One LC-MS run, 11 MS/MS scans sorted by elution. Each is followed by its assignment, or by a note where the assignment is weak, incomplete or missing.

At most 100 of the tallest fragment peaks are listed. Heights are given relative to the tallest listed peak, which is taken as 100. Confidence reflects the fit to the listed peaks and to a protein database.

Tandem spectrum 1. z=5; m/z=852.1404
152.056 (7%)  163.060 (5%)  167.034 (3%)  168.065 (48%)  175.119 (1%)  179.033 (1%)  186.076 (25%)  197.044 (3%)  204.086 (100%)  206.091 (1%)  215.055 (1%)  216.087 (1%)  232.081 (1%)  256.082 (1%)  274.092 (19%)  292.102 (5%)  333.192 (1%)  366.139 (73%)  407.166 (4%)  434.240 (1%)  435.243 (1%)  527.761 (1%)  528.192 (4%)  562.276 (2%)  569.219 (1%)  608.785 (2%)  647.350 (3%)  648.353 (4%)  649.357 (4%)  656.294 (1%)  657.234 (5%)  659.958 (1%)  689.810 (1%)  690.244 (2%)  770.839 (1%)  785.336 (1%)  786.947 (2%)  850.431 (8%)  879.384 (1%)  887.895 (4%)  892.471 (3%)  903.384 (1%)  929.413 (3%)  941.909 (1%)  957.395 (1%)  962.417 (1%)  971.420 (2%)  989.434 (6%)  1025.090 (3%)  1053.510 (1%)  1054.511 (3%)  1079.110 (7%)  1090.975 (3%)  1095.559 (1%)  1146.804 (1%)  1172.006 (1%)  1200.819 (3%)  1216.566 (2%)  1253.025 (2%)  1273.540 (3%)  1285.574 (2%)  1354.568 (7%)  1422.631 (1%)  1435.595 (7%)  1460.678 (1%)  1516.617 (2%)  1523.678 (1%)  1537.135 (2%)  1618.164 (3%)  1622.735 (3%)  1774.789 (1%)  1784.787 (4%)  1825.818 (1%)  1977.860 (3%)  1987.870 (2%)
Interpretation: N[Glycan:HexNAc6Hex6NeuAc1]HTHGAC[Carbamidomethyl]LVEC[Carbamidomethyl]PSHR
Conf.: 0.90
Formula: C166H266N34O91S2
Stretches of unproven order: N1-H2, G5-V9, C11-H14
Ion assignments: HexNAc-2H2O oxonium (168.065), y1 (175.119), HexNAc-H2O oxonium (186.076), HexNAc oxonium (204.086), NeuAc-H2O oxonium (274.092), NeuAc oxonium (292.102), HexHexNAc oxonium (366.139), Hex2HexNAc oxonium (528.192), y5 (656.294), HexHexNAcNeuAc oxonium (657.234), Y1^3+ (659.958), y6 (785.336), Y0^2+ (887.895), Y1^2+ (989.434), Y2^2+ (1090.975), Y3^2+ (1172.006), Y4^2+ (1253.025), y11 (1285.574), y12 (1422.631), y13 (1523.678), Y0 (1774.789), Y1 (1977.860)

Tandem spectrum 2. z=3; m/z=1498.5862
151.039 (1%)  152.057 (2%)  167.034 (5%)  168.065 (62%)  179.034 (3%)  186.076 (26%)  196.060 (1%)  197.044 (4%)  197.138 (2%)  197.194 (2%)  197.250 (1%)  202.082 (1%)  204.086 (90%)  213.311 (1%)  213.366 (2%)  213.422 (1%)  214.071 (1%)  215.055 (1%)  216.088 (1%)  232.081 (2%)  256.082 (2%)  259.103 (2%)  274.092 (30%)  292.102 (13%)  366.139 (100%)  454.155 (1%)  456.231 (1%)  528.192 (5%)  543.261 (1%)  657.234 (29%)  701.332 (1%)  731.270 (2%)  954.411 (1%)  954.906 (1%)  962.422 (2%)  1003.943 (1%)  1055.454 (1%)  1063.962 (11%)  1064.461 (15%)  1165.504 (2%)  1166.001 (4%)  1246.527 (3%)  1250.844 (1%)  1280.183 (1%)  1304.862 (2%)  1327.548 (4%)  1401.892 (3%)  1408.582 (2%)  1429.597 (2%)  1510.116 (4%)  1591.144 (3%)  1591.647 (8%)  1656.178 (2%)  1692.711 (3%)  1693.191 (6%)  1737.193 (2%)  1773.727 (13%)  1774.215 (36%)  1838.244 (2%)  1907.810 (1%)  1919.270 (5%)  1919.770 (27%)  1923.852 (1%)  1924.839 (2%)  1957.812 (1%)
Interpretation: NSGLYTC[Carbamidomethyl]QAN[Glycan:HexNAc5Hex6NeuAc2]NSASGHSR
Conf.: 0.90
Formula: C173H277N35O101S
Stretches of unproven order: N1-S2, L4-N11, S12-A13, G15-R18
Ion assignments: HexNAc-2H2O oxonium (168.065), HexNAc-H2O oxonium (186.076), b2 (202.082), HexNAc oxonium (204.086), b3 (259.103), NeuAc-H2O oxonium (274.092), NeuAc oxonium (292.102), HexHexNAc oxonium (366.139), y4 (456.231), Hex2HexNAc oxonium (528.192), y5 (543.261), HexHexNAcNeuAc oxonium (657.234), y7 (701.332), Y0^2+ (962.422), Y1^2+ (1063.962), Y1^2+ M+1 (1064.461), Y2^2+ (1165.504), Y2^2+ M+1 (1166.001), Y3^2+ (1246.527), Y4^2+ (1327.548), Y5^2+ (1408.582)

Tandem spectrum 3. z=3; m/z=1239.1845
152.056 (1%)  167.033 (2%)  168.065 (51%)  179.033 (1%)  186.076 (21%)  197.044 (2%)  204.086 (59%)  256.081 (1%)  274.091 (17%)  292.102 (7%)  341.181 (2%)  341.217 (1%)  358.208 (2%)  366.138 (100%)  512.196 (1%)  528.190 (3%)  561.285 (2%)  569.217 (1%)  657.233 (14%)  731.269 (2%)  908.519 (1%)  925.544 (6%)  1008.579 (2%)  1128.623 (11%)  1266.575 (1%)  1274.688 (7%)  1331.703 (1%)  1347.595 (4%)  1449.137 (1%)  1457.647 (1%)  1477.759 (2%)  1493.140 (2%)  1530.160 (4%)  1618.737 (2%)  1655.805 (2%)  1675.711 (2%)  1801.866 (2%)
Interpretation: LLNINPN[Glycan:HexNAc6Hex7Fuc1NeuAc1]K
Conf.: 0.90
Formula: C148H247N19O89
Stretches of unproven order: L1-N3, I4-N5, P6-K8
Ion assignments: HexNAc-2H2O oxonium (168.065), HexNAc-H2O oxonium (186.076), HexNAc oxonium (204.086), NeuAc-H2O oxonium (274.091), NeuAc oxonium (292.102), y3-17 (341.181), b3 (341.217), y3 (358.208), HexHexNAc oxonium (366.138), HexHexNAcFuc oxonium (512.196), Hex2HexNAc oxonium (528.190), HexHexNAcNeuAc oxonium (657.233), Y0 (925.544), Y1 (1128.623), Y1+Fuc (1274.688), Y2 (1331.703), Y2+Fuc (1477.759), Y4 (1655.805)

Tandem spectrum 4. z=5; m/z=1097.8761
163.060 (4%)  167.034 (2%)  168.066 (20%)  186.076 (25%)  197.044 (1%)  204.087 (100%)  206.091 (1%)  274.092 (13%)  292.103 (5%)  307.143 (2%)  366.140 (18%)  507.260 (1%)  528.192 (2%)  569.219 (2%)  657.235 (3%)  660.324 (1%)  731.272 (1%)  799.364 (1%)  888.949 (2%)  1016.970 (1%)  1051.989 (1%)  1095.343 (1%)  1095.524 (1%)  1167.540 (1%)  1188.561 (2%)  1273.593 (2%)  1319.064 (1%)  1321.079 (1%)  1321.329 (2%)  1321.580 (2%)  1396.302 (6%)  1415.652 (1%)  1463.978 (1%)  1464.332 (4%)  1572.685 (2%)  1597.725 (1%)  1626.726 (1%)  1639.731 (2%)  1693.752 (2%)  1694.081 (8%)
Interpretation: not identified

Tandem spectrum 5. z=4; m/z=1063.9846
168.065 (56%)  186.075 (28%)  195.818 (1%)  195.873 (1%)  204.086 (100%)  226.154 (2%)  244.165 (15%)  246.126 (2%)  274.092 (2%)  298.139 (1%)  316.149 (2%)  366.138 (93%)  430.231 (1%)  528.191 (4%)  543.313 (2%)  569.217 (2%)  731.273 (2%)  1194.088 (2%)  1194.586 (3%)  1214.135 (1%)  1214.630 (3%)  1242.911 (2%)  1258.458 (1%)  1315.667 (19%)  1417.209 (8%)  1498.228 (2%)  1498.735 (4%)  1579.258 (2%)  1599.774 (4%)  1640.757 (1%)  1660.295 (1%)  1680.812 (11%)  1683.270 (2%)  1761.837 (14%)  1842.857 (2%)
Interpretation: unidentified

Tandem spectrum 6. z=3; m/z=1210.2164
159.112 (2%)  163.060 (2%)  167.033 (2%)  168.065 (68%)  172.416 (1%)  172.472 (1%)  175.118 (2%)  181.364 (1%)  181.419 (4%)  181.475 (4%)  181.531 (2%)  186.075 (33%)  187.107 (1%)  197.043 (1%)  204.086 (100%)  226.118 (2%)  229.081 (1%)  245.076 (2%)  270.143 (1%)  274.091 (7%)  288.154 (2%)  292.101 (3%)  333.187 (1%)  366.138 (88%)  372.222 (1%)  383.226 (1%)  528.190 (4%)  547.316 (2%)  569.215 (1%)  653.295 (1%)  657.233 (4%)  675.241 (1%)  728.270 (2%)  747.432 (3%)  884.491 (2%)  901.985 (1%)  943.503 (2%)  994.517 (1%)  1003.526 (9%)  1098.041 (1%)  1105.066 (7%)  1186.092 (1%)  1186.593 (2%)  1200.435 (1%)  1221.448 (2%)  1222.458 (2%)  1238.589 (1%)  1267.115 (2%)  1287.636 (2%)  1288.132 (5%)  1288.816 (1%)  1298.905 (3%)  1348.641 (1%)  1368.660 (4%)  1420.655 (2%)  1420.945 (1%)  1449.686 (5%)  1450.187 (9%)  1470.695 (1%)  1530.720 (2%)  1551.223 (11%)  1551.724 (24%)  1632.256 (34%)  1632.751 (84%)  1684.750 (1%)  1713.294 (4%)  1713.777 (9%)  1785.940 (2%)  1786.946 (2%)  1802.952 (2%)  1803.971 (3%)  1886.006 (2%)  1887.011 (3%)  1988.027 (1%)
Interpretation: SVTLQIYNHSLTLSAR with an N-glycan of about 1826 Da, composition not settled
Conf.: 0.90
Ion assignments: a2 (159.112), HexNAc-2H2O oxonium (168.065), y1 (175.118), HexNAc-H2O oxonium (186.075), b2 (187.107), HexNAc oxonium (204.086), b3-18 (270.143), b3 (288.154), y3 (333.187), HexHexNAc oxonium (366.138), b4-18 (383.226), Hex2HexNAc oxonium (528.190), y5 (547.316), y7 (747.432), y8 (884.491), Y0^2+ (901.985), Y1^2+ (1003.526), Y2^2+ (1105.066), Y3^2+ (1186.092), Y3^2+ M+1 (1186.593), Y4^2+ (1267.115), Y0 (1802.952)

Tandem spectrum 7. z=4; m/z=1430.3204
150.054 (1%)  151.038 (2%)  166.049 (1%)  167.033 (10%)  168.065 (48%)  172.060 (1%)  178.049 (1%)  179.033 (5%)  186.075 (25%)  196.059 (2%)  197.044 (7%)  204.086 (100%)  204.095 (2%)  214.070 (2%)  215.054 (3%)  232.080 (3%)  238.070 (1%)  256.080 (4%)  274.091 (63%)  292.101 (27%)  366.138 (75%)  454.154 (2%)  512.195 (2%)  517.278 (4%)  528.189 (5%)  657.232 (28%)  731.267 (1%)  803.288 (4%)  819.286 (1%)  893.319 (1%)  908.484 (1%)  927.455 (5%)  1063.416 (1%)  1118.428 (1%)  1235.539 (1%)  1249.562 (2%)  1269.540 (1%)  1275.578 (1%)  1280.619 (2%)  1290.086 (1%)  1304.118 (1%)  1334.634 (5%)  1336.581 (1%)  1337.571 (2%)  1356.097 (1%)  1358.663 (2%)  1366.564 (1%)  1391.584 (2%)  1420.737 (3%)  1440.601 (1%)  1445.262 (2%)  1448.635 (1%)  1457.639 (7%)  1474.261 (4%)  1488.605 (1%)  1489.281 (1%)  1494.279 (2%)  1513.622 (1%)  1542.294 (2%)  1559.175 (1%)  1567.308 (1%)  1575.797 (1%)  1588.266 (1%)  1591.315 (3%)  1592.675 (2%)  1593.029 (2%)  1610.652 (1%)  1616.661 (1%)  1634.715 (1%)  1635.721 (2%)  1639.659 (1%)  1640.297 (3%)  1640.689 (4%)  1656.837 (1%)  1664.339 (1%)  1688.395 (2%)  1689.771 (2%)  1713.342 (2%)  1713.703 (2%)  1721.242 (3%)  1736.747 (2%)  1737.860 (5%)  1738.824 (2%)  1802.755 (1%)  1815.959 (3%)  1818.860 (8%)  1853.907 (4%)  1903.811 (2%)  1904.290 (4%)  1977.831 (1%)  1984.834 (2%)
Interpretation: not identified

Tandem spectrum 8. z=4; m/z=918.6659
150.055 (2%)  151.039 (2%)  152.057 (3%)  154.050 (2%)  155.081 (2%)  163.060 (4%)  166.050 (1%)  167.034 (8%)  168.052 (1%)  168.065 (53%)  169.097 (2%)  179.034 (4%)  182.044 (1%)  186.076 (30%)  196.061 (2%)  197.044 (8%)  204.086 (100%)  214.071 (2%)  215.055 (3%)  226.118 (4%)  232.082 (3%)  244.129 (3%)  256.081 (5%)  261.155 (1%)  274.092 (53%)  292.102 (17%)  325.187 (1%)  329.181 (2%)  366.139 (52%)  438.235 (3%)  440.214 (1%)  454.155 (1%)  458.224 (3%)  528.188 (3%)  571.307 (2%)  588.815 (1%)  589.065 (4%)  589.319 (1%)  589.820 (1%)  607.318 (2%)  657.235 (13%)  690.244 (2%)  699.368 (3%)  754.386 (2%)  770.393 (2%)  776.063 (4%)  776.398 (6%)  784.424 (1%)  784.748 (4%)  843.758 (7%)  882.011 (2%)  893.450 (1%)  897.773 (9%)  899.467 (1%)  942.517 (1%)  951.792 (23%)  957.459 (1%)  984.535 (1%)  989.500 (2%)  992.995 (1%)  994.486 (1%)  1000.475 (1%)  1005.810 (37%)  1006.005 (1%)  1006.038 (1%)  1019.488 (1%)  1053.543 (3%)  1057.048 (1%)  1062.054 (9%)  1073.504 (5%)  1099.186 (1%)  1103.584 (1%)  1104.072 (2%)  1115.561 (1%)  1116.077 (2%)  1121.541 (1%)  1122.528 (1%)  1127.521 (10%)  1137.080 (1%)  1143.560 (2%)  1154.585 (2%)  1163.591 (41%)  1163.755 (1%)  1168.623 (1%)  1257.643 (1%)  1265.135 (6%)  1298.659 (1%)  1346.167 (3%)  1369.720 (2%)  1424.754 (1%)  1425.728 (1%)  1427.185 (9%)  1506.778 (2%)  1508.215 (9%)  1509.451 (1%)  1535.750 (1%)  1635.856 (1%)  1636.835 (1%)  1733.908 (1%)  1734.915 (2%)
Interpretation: VDKDLQSLEDILHQVEN[Glycan:HexNAc3Hex4NeuAc1]K
Conf.: 0.90
Formula: C150H247N29O76
Stretches of unproven order: V1-D4, S7-D10, Q14-V15, N17-K18
Ion assignments: HexNAc-2H2O oxonium (168.065), HexNAc-H2O oxonium (186.076), HexNAc oxonium (204.086), y2-17 (244.129), y2 (261.155), NeuAc-H2O oxonium (274.092), NeuAc oxonium (292.102), b3-18 (325.187), int. LQS (329.181), HexHexNAc oxonium (366.139), b4-18 (440.214), b4 (458.224), Hex2HexNAc oxonium (528.188), b5 (571.307), HexHexNAcNeuAc oxonium (657.235), b6 (699.368), y6 (754.386), Y1^3+ (776.063), Y1^3+ M+1 (776.398), Y2^3+ (843.758), Y3^3+ (897.773), Y4^3+ (951.792), Y5^3+ (1005.810), Y0^2+ (1062.054), a10 (1115.561), b10 (1143.560), Y1^2+ (1163.591), Y2^2+ (1265.135), Y3^2+ (1346.167), b12 (1369.720), Y4^2+ (1427.185), b13 (1506.778), Y5^2+ (1508.215), b15 (1733.908), b15 M+1 (1734.915)

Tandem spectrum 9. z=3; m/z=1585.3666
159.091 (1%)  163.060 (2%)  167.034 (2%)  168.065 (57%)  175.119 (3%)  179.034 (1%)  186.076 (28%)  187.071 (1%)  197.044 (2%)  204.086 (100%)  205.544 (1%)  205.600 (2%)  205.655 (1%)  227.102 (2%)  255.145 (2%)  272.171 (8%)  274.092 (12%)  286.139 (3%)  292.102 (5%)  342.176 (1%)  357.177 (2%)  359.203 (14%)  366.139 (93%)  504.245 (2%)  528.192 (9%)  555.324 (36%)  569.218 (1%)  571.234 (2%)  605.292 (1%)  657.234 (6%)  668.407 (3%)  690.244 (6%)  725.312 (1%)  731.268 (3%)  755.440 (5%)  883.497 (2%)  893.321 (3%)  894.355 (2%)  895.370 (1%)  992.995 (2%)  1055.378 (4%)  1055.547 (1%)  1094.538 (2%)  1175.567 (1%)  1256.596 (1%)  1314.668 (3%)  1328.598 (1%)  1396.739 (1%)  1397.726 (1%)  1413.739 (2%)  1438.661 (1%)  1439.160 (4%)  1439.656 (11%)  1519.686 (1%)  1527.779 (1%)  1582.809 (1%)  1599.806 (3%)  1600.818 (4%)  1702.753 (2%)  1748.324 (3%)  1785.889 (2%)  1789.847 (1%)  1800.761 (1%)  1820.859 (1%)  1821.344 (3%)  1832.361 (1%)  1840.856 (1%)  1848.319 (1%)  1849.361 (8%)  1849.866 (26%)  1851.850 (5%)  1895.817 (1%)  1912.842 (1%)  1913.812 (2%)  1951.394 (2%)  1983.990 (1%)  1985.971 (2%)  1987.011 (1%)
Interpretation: not identified

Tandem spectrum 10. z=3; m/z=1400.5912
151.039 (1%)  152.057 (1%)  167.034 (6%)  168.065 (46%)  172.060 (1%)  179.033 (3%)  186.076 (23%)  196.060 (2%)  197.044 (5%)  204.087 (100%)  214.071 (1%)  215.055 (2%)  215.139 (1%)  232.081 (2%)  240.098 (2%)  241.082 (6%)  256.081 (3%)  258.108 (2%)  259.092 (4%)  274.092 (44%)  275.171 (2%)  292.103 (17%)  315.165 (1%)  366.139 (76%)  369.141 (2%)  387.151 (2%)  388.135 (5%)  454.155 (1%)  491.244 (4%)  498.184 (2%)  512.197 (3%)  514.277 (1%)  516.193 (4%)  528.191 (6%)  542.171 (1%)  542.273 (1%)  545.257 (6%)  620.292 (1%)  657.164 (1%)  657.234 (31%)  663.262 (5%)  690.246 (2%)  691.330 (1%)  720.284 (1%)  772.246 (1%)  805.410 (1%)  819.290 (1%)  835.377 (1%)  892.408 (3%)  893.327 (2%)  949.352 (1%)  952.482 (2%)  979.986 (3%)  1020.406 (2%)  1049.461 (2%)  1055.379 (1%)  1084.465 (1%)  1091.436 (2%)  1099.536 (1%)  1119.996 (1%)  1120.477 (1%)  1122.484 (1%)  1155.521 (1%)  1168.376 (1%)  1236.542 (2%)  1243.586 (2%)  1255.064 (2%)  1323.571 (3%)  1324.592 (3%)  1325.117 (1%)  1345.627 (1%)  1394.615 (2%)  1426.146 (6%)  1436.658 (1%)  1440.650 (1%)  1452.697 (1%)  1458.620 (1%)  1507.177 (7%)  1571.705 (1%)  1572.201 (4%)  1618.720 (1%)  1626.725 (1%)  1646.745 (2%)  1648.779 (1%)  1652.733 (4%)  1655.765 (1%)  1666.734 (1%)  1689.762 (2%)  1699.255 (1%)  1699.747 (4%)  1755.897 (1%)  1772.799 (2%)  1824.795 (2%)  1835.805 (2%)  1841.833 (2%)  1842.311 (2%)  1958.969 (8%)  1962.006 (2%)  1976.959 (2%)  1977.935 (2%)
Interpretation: YLGNATAIFFLPDEGK carrying about 2442 Da of N-glycan of unsettled composition, taking the precursor as the M+2 isotope peak
Conf.: 0.90
Ion assignments: HexNAc-2H2O oxonium (168.065), HexNAc-H2O oxonium (186.076), HexNAc oxonium (204.087), y3-18 (315.165), HexHexNAc oxonium (366.139), HexHexNAcFuc oxonium (512.197), Hex2HexNAc oxonium (528.191), y5 (545.257), b6 (620.292), b7 (691.330), y7 (805.410), y8 (952.482), Y1^2+ (979.986), Y4^2+ (1243.586), Y5^2+ (1324.592), Y0 (1755.897), Y1 (1958.969)

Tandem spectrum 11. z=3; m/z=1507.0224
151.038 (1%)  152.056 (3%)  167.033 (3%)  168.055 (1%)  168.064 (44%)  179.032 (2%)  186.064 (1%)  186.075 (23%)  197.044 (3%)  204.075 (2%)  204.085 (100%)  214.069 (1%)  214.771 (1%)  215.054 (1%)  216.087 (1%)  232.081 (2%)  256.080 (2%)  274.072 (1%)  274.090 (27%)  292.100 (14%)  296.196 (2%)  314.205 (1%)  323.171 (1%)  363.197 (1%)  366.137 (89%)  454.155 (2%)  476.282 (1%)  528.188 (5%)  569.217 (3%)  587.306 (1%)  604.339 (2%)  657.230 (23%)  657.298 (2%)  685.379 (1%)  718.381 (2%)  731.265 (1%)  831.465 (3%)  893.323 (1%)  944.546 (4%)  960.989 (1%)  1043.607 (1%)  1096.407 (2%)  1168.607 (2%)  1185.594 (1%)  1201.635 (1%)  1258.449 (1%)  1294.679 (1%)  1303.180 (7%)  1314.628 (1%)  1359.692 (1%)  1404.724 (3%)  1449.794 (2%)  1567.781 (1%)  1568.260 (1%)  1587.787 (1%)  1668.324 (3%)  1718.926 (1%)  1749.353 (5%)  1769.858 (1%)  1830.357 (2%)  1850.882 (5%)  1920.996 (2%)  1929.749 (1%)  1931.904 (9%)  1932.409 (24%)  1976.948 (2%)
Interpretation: LSLLEEPGN[Glycan:HexNAc5Hex5NeuAc1]GTFTVILNQLTSR
Conf.: 0.90
Formula: C187H308N34O93
Stretches of unproven order: L1-L3, L4-E6, P7-N9, G10-T13, T20-R22
Ion assignments: HexNAc-2H2O oxonium (168.064), HexNAc-H2O oxonium (186.075), HexNAc oxonium (204.085), NeuAc-H2O oxonium (274.090), NeuAc oxonium (292.100), b3-18 (296.196), b3 (314.205), y3 (363.197), HexHexNAc oxonium (366.137), y4 (476.282), Hex2HexNAc oxonium (528.188), y5-17 (587.306), y5 (604.339), HexHexNAcNeuAc oxonium (657.230), b6 (685.379), y6 (718.381), y7 (831.465), y8 (944.546), y9 (1043.607), Y0^2+ (1201.635), Y1^2+ (1303.180), b13 (1359.692), Y2^2+ (1404.724), y13 (1449.794)

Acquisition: For digestion, trypsin was used. Which fragmentation method? HCD.